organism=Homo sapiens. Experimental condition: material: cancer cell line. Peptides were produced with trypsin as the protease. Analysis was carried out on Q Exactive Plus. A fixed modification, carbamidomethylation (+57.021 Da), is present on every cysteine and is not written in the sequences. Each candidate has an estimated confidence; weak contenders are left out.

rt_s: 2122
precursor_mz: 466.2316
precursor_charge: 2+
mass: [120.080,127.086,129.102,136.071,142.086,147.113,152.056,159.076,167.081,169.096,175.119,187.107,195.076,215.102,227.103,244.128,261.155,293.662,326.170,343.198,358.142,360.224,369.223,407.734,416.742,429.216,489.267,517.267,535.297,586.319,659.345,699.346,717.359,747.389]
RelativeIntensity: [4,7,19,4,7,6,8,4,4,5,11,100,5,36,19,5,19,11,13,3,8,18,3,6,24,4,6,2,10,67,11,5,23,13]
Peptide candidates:
1. DVMPEVNK (99%)
Modified residues: none; Monoisotopic mass: 930.4481 Da; Matched intensity: 73%; Bond coverage: 6 of 7; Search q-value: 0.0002; Protein: Glucose-6-phosphate isomerase (GPI, P06744); Organism: Homo sapiens; Order not shown by the fragments: D1-V2
Peak assignments:
129.102 y_1-H2O
147.113 y_1
187.107 a_2
215.102 b_2
227.103 internal-PE
244.128 y_2-NH3
261.155 y_2
293.662 y_5++
326.170 internal-PEV
343.198 y_3-NH3
358.142 internal-MPE
360.224 y_3
489.267 y_4
586.319 y_5
699.346 y_6-H2O
717.359 y_6